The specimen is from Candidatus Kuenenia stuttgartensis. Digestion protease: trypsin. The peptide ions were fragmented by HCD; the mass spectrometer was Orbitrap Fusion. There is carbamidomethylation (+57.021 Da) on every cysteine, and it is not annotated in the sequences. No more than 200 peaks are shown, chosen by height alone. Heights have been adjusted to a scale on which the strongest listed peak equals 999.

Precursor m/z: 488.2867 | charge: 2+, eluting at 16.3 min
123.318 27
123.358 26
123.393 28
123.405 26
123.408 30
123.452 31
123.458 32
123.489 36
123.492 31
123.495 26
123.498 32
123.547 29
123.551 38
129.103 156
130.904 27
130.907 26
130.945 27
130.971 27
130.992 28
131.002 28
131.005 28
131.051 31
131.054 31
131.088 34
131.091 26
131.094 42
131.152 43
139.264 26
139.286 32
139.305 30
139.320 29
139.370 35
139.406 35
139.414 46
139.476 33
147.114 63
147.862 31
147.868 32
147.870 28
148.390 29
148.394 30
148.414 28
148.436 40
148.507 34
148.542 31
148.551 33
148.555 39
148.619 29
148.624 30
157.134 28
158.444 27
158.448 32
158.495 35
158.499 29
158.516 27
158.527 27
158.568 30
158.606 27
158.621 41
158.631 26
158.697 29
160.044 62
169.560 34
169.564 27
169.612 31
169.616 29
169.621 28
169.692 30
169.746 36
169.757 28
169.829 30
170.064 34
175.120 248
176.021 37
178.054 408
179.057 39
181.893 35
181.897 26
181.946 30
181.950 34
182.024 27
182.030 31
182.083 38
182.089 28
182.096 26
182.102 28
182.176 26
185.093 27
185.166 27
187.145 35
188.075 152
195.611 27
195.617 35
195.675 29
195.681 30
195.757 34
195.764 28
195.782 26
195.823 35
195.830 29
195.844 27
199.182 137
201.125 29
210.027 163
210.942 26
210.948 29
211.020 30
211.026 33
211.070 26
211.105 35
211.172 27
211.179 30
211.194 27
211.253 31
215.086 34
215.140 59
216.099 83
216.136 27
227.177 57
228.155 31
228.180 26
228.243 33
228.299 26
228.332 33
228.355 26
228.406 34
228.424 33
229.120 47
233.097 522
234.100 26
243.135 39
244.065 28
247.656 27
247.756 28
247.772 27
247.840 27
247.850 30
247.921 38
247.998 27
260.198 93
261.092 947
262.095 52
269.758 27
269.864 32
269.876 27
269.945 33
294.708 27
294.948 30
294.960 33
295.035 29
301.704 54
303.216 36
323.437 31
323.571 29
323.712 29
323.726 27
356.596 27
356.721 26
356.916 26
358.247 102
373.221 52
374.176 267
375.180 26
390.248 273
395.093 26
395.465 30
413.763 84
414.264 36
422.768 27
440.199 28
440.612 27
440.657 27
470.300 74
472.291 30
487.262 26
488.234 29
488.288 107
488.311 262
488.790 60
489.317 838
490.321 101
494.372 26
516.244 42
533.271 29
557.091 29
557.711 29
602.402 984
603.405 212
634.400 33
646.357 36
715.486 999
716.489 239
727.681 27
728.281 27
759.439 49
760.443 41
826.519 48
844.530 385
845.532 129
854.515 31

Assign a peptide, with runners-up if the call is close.
MEIIVSKR [99%]

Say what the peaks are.
175.120 = y1; 199.182 = II-28 internal; 215.140 = EI-28 internal; 216.136 = SK internal; 227.177 = II internal; 233.097 = a2; 234.100 = a2 13C; 243.135 = EI internal; 261.092 = b2; 262.095 = b2 13C; 301.704 = y5(2+); 303.216 = y2; 358.247 = y6(2+); 373.221 = y3-17; 374.176 = b3; 375.180 = b3 13C; 390.248 = y3; 413.763 = y7-18(2+); 414.264 = y7-18(2+) 13C; 422.768 = y7(2+); 472.291 = y4-17; 488.288 = prec(2+); 488.790 = prec(2+) 13C; 602.402 = y5; 603.405 = y5 13C; 715.486 = y6; 716.489 = y6 13C; 826.519 = y7-18; 844.530 = y7; 845.532 = y7 13C

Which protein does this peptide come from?
LL-diaminopimelate aminotransferase (dapC, Q1Q3U7, Kuenenia stuttgartiensis), residues 1 to 8.

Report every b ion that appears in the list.
b2 and b3.

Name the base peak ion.
m/z 715.486 corresponds to y6, i.e. the last 6 residues (IIVSKR), charge 1+.

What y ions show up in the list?
y1, y2, y3, y5, y6 and y7.